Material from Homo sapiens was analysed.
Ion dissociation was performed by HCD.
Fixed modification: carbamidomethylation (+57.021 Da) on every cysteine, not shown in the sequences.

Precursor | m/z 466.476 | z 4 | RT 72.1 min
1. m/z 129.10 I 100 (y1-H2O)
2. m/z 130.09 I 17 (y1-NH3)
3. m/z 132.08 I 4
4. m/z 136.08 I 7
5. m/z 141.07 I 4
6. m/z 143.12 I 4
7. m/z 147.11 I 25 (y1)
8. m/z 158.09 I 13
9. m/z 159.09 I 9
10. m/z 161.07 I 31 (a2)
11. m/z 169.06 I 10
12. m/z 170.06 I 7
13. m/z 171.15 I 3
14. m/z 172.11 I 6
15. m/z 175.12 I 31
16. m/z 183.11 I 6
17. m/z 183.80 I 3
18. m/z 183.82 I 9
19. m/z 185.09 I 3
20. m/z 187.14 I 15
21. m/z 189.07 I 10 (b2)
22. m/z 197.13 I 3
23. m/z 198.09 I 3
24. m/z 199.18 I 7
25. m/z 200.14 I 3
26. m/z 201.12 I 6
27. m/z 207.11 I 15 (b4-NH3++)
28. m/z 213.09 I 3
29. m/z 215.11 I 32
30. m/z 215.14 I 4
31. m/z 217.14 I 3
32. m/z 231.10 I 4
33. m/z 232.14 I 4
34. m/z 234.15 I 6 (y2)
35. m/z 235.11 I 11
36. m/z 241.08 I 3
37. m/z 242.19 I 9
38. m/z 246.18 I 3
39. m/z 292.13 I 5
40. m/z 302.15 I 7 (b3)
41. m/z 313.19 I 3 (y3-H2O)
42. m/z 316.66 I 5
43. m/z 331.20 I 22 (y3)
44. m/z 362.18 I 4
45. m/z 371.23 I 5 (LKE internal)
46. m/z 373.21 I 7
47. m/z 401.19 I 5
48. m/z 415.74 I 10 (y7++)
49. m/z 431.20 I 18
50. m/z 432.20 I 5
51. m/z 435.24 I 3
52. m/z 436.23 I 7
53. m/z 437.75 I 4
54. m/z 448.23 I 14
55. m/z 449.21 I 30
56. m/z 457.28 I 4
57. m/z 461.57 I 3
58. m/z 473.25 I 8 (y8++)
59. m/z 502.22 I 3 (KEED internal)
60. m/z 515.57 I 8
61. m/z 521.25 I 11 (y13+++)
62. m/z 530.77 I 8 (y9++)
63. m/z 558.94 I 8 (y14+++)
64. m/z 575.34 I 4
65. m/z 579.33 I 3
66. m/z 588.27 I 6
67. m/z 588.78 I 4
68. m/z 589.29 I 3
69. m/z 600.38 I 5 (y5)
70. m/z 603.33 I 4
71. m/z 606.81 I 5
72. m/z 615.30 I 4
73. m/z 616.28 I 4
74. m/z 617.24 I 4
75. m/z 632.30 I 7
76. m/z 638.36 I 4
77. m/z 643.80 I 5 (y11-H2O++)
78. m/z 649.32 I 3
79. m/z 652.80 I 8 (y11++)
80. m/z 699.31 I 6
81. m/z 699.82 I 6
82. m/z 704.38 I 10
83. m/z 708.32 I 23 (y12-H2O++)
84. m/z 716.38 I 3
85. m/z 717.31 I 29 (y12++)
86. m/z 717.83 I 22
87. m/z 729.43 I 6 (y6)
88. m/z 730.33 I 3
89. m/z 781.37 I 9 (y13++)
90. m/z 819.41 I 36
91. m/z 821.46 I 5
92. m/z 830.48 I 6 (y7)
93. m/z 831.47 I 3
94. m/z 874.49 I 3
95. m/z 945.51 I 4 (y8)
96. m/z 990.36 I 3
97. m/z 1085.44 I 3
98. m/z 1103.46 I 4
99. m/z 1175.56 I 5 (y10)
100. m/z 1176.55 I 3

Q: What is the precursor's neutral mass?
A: 1861.875 Da, i.e. (m/z − 1.00728) × 4.

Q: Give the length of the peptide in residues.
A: Length: 16 residues.

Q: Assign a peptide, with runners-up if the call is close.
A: GMLKEEDDDTERLPSK (confidence 0.99)

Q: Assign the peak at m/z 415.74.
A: m/z 415.74 is due to y7++, that is, the last 7 residues (TERLPSK), charge 2+.

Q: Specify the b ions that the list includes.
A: b2 and b3.

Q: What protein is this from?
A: Protein canopy homolog 4 (CNPY4, Q8N129), residues 22 to 37.